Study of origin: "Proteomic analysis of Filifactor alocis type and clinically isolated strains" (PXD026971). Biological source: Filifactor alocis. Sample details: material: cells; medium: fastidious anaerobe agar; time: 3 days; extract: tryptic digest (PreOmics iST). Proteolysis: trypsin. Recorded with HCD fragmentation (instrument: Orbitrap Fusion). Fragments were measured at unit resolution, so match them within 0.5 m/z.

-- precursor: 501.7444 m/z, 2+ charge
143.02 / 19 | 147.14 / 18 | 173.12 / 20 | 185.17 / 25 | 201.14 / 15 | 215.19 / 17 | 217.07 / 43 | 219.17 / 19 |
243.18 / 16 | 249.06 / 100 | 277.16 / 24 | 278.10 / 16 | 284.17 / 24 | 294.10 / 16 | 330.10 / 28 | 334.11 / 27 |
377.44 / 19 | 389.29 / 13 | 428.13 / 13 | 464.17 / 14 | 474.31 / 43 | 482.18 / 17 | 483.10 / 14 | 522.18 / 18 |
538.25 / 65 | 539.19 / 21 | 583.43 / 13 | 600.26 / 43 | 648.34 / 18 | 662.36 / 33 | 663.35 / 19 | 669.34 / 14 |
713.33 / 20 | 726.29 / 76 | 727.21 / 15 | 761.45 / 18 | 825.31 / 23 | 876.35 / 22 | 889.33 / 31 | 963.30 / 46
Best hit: LYGMPFM(+15.99)K
Reliability: 0.75
Not ruled out: LYGM(+15.99)PFMK (0.25)
Organism: Filifactor alocis
Ion assignments (best match):
147.14 → y(1)
249.06 → a(2)
277.16 → b(2)
294.10 → y(2)
334.11 → b(3)
538.25 → y(4)
539.19 → y(4) 13C
669.34 → y(5)
726.29 → y(6)
727.21 → y(6) 13C
889.33 → y(7)